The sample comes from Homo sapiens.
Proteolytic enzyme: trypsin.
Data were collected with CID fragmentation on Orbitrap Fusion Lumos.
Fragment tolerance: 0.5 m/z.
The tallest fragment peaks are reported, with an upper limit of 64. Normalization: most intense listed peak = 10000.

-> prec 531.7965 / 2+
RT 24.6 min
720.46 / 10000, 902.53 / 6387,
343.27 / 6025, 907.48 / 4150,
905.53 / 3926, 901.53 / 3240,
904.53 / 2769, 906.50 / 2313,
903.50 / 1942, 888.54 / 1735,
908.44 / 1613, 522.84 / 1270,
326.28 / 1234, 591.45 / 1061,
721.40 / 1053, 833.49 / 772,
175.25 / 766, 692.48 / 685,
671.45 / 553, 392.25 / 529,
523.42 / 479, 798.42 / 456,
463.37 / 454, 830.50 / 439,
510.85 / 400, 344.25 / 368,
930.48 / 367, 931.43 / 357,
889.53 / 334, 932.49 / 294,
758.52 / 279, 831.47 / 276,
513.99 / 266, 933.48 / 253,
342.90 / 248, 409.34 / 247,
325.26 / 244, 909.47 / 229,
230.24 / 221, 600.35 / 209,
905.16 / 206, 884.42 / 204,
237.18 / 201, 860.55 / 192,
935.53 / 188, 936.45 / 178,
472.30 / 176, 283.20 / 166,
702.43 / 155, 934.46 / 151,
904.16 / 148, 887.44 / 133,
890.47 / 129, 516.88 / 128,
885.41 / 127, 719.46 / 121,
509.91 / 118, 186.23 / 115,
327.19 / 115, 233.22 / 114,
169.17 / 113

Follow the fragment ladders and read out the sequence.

The neutral mass is 1061.578 Da for the 2+ precursor at m/z 531.7965.

y series (read from the C-terminus; start 19.018, water plus a proton):
y1 175.25: +156.23 = R
y3 343.27: +168.02 = a gap that fits A + P (order open)
y5 600.35: +257.08 = a gap that fits A + W, or C(+57.02) + P, or E + Q, or R + T (order open)
y6 671.45: +71.10 = A
From: last y ion; to: whole peptide (MH+); difference: 391.14 = S with the terminal +304.21

b series, read from the N-terminus, starting from a proton (1.007):
b1 392.25: +391.24 = S with the terminal +304.21
b2 463.37: +71.12 = A
b3 591.45: +128.08 = Q
b4 720.46: +129.01 = E
b6 888.54: +168.08 = a gap that fits A + P (order open)
What is left from the last b ion to MH+ less water: 156.04 = R

So far the sequence reads (+304.21)-SAQE<168.08>R, with masses in place of the unread parts.

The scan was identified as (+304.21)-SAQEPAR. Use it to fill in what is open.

PA weighs 168.090, for the gap of 168.08.
The whole peptide comes to 1061.579 Da, against 1061.578 measured.

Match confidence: secure
Ions assigned:
| m/z | ion |
|---|---|
| 175.25 | y1 |
| 325.26 | y3-H2O |
| 326.28 | y3-NH3 |
| 343.27 | y3 |
| 392.25 | b1 |
| 463.37 | b2 |
| 522.84 | prec-H2O^2+ |
| 591.45 | b3 |
| 600.35 | y5 |
| 671.45 | y6 |
| 692.48 | a4 |
| 720.46 | b4 |
| 721.40 | b4 isotope |
| 888.54 | b6 |
| 889.53 | b6 isotope |